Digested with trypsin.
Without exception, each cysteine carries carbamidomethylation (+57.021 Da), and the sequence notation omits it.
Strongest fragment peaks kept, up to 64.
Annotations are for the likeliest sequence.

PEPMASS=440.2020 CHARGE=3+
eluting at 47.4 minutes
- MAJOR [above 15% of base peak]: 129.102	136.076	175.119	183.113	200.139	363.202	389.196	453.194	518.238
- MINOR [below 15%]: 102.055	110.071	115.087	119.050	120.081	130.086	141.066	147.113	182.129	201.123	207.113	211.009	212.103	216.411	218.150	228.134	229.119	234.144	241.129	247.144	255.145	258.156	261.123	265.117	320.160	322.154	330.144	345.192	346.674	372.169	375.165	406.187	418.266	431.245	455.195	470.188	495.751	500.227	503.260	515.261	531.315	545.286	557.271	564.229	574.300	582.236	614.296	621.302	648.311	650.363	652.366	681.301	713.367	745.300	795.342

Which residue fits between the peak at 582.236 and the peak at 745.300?
Gap of 163.064 observed, consistent with residue mass 163.063 for tyrosine (Y).

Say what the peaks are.
y1 at 175.12, y2 at 322.15, y3 at 453.19, y4 at 582.24, y5 at 745.30, b2 at 200.14, b3 at 363.20, b5 at 574.30, y2-CH4SO at 258.16, y3-CH4SO at 389.20, y4-CH4SO at 518.24, y4-H2O at 564.23, y5-CH4SO at 681.30, y6-CH4SO at 795.34, y7-NH3++ at 470.19, b2-H2O at 182.13, b2-NH3 at 183.11, b3-H2O at 345.19, b5-NH3 at 557.27, internal YPN at 375.17, internal KYPN at 503.26, Imm-E at 102.06, Imm-Y at 136.08

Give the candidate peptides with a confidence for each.
AKYPNYEMM[Oxidation]R (0.95)